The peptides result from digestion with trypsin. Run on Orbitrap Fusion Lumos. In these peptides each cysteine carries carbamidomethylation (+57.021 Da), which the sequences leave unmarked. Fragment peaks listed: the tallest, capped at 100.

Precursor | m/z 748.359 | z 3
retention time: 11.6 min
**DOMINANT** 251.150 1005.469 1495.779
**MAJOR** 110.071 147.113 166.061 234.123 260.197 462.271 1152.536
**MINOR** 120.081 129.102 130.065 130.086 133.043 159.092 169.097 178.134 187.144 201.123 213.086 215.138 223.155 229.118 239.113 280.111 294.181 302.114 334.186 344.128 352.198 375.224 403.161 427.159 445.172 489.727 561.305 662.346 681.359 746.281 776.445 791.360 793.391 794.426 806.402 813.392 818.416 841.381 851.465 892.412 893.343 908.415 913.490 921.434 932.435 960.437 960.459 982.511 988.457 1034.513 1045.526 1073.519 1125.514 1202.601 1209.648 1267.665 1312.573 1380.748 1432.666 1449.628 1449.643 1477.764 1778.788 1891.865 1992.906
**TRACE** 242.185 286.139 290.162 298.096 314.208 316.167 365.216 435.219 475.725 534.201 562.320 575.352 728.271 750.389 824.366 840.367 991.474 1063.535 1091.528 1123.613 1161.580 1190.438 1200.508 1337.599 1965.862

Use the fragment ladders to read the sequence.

Since the precursor at m/z 748.359 has charge 3+, its neutral mass is 2242.055 Da.

We read the y series from the C-terminus, starting from water plus a proton (19.018):
y1 147.113: +128.095 = K
y2 260.197: +113.084 = L/I
y3 375.224: +115.027 = D
y4 561.305: +186.081 = W
y5 662.346: +101.041 = T
y6 793.391: +131.045 = M
y7 908.415: +115.024 = D
y8 1005.469: +97.054 = P
y9 1152.536: +147.067 = F
y10 1312.573: +160.037 = C(+57.02)
y11 1449.628: +137.055 = H
y ion 1778.788: +329.160 = a gap, left open
y ion 1891.865: +113.077 = L/I
y ion 1992.906: +101.041 = T
Whole peptide (MH+) minus the last y ion: 250.16 = a mass that would fit H + L/I

From the N-terminus, the b series, with one proton (1.007) as its origin:
b2 251.150: +250.143 = a mass that would fit H + L/I
b3 352.198: +101.048 = T
b ion 1091.528: +739.330 = a gap, left open

Sequence with mass gaps: [gap 250.143]TL[gap 329.160]HCFPDMTWDLK. I and L are not distinguished.

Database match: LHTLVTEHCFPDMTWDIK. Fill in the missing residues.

250.143 Da is LH, whose residues add up to 250.143.
329.160 Da is VTE, whose residues add up to 329.159.
The whole peptide comes to 2242.055 Da, against 2242.055 measured.

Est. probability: 0.99
What each peak is: 110.071 immonium H; 120.081 immonium F; 129.102 y1-H2O; 130.086 y1-NH3; 133.043 immonium C(cam); 147.113 y1; 159.092 immonium W; 187.144 internal TL-CO; 201.123 internal VT; 213.086 internal PD; 215.138 internal TL; 223.155 a2; 229.118 internal DI; 239.113 internal HT; 242.185 y2-H2O; 251.150 b2; 260.197 y2; 298.096 internal HC; 302.114 internal WD; 314.208 internal TLV; 334.186 b3-H2O; 344.128 internal PDM; 352.198 b3; 375.224 y3; 403.161 internal TWD; 445.172 internal PDMT; 534.201 internal DMTW; 561.305 y4; 662.346 y5; 746.281 internal PDMTWD; 791.360 b13++; 793.391 y6; 840.367 y13++; 908.415 y7; 913.490 b8-H2O; 1005.469 y8; 1063.535 a9; 1073.519 b9-H2O; 1091.528 b9; 1152.536 y9; 1312.573 y10; 1432.666 b12-H2O; 1449.628 y11; 1778.788 y14; 1891.865 y15; 1965.862 b16-H2O; 1992.906 y16